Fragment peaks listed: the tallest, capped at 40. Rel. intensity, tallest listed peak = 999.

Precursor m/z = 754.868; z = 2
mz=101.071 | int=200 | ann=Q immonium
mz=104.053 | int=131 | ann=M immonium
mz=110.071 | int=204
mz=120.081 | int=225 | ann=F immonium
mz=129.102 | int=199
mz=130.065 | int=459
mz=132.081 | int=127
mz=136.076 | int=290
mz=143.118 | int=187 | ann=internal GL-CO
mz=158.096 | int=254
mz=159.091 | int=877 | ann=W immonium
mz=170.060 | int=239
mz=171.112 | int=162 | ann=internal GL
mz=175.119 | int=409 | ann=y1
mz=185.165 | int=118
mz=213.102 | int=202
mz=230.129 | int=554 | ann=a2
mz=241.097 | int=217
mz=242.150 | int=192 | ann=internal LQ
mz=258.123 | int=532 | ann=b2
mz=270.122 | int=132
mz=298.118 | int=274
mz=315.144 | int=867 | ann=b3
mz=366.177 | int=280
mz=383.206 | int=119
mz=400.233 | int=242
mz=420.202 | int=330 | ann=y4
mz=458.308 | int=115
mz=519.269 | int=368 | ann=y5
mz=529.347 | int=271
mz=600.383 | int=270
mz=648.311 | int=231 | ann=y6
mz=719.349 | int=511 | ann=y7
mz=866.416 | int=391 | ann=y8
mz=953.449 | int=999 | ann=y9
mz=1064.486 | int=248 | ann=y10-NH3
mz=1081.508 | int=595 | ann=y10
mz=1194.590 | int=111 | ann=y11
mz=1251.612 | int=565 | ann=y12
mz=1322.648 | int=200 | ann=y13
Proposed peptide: WAGLQSFAEVGGMR, 0.99
Modifications: none
Theoretical neutral mass: 1507.7242 Da
Matched intensity: 69%
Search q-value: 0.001
From protein: Uncharacterized protein (PCOR1329_LOCUS58430, A0ABN9VIR6)
Location: 249-262

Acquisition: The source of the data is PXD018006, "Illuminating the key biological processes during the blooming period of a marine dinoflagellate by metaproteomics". organism=Prorocentrum donghaiense. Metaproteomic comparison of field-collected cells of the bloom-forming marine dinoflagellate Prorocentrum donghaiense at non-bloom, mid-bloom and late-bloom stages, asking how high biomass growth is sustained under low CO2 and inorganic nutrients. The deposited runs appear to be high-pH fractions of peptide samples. Sample conditions: material: cells (field phytoplankton); setting: coastal sea, dinoflagellate bloom area; extract: tryptic peptides, high-pH reversed-phase fraction. The enzyme used for digestion was trypsin. Instrument: Q Exactive HF (fragmentation by HCD).